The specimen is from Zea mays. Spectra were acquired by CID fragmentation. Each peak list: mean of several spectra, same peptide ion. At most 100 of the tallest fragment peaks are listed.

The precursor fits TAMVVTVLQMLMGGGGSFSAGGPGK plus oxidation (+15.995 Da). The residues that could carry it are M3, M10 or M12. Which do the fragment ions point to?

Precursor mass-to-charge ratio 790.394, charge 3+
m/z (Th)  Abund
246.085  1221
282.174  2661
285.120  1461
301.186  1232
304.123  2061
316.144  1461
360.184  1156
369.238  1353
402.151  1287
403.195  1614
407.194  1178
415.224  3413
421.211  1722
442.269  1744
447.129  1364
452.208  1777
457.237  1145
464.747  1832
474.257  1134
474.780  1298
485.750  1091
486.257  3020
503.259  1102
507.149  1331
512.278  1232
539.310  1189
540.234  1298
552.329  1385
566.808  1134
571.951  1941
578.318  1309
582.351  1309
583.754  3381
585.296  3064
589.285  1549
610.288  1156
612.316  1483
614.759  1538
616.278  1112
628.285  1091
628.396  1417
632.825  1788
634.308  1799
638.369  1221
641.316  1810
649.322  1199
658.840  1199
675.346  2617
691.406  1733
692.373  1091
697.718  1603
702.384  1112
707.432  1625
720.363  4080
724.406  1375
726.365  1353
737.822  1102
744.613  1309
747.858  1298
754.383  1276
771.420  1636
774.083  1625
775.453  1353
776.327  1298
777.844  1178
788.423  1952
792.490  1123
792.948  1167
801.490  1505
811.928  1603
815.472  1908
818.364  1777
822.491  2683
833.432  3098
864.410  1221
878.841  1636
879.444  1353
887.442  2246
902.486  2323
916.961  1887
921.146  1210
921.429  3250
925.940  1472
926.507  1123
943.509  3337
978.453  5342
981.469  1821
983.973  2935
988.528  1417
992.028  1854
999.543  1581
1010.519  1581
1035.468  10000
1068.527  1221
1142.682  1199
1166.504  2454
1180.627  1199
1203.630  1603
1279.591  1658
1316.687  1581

y14++ at 583.754, y14 at 1166.504 and y15 at 1279.591 can be explained by M10 but not by M12. It is M10, and not M3, that fits b3 at 304.123, b9 at 943.509 and y21++ at 983.973. M10 carries the modification: TAMVVTVLQM(+15.99)LMGGGGSFSAGGPGK.

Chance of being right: 99%
Ions assigned: {"1035.47": "y13", "978.45": "y12", "720.36": "y8", "415.22": "y5", "583.75": "y14++", "943.51": "b9", "921.43": "y11", "585.30": "b6-H2O", "486.26": "y6", "983.97": "y21++", "1166.50": "y14", "304.12": "b3", "815.47": "b8", "452.21": "y11-H2O++", "1279.59": "y15", "403.20": "b4", "1203.63": "b11", "1316.69": "b12-H2O", "925.94": "y20-NH3++", "301.19": "y3", "246.09": "internal MGG", "864.41": "y10", "777.84": "y17++", "926.51": "b9-NH3", "702.38": "b7"}